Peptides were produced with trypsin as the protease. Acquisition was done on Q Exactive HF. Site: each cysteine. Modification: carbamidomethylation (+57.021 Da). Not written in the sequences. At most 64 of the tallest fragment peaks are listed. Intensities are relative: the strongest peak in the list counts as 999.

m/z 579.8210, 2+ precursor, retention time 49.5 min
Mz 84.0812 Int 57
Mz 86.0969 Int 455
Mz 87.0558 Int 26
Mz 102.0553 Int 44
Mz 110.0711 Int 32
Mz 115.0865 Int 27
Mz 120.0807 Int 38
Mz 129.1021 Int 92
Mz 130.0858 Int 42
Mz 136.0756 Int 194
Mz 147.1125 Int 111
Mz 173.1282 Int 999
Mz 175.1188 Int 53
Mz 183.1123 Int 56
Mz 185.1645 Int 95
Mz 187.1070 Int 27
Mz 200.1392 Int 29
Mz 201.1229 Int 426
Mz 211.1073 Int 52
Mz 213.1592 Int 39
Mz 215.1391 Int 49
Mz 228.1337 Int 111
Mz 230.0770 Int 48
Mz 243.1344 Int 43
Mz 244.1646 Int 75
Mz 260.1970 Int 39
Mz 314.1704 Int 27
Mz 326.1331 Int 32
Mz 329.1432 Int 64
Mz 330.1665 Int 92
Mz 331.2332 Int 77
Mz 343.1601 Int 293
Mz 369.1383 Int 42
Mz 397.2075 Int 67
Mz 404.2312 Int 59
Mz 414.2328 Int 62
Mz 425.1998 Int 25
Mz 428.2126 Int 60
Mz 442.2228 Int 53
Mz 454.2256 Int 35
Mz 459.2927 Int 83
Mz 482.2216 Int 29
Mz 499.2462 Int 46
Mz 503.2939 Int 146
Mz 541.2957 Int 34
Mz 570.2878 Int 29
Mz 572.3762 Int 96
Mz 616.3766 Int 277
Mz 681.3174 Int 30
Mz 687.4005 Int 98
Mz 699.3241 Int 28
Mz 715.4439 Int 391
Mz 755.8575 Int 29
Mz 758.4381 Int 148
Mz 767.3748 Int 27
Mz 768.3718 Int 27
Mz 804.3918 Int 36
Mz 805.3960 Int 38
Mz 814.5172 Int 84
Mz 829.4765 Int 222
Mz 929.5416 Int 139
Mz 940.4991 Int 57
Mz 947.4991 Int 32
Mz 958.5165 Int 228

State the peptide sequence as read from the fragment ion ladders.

The precursor at m/z 579.8210 with charge 2+ has a neutral mass of 1157.627 Da.

y series, reading in from the C-terminus, initial value water plus a proton (19.018):
y1 147.1125: +128.0947 = K
y2 260.1970: +113.0845 = L/I
y3 331.2332: +71.0362 = A
y4 459.2927: +128.0595 = Q
y5 572.3762: +113.0835 = L/I
y6 687.4005: +115.0243 = D
y7 758.4381: +71.0376 = A
y8 829.4765: +71.0384 = A
y9 958.5165: +129.0400 = E
Remaining mass between the last y ion and MH+: 200.12 = tentatively L/I + S, or T + V, order unknown

We read the b series from the N-terminus, starting from a proton (1.007):
b2 201.1229: +200.1156 = tentatively L/I + S, or T + V, order unknown
b3 330.1665: +129.0436 = E

Result: [gap 200.1156]EAADLQALK, incomplete where a mass is shown. Read L as L or I.

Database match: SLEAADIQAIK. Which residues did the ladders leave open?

200.1156 Da is SL, whose residues add up to 200.116.
Calculated mass 1157.629 Da; observed 1157.627 Da.

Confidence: confident
Assigned peaks: imm K-NH3 at 84.0812, imm L/I at 86.0969, imm E at 102.0553, y1-H2O at 129.1021, y1-NH3 at 130.0858, y1 at 147.1125, a2 at 173.1282, b2-H2O at 183.1123, b2 at 201.1229, int(LE-CO) at 215.1391, int(LE) at 243.1344, y2 at 260.1970, int(LEA) at 314.1704, b3 at 330.1665, y3 at 331.2332, int(ADIQ) at 428.2126, b5-H2O at 454.2256, y4 at 459.2927, y5 at 572.3762, y6 at 687.4005, y7 at 758.4381, y8 at 829.4765, y9-H2O at 940.4991, y9 at 958.5165
Apparently also in the isolation window: LNDVVIVSAAR [z=2] - y1 at 175.1188, b2 at 228.1337, b3 at 343.1601, y5 at 503.2939, b5 at 541.2957, y6 at 616.3766, y7 at 715.4439, y8 at 814.5172, y9 at 929.5416